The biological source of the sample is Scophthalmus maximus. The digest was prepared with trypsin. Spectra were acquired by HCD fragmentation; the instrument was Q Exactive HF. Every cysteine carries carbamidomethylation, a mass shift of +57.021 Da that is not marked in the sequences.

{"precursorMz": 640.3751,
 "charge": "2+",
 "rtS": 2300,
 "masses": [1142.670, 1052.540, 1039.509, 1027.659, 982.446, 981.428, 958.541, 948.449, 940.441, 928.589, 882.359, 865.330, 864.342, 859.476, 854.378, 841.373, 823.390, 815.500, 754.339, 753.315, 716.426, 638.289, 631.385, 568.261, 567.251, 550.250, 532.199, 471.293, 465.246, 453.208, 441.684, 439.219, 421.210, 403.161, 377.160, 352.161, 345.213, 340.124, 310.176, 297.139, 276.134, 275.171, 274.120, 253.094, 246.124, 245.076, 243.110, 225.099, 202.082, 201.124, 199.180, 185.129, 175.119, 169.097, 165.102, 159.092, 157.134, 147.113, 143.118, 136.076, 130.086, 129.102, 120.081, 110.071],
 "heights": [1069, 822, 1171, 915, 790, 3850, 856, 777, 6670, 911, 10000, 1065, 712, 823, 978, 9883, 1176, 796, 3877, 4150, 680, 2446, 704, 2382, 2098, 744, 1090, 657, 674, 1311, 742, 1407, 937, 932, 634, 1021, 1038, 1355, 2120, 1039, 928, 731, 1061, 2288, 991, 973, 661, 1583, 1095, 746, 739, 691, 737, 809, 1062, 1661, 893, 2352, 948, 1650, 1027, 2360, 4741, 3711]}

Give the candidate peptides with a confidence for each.
HDVIVTIINAGK [0.99]

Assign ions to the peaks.
Imm-H 110.071; y1-H2O 129.102; y1-NH3 130.086; y1 147.113; a2 225.099; b2 253.094; y3 275.171; b3 352.161; b4 465.246; y7 716.426; y8 815.500; y9 928.589; y10 1027.659; y11 1142.670
Probably co-isolated: SHDLNADEVVSWEEYK [z=3] - y2 310.176; b3 340.124; y3 439.219; b4 453.208; b5 567.251; y4 568.261; b6 638.289; b7 753.315; y5 754.339; y6 841.373; b8 882.359; y7 940.441; b9 981.428; y8 1039.509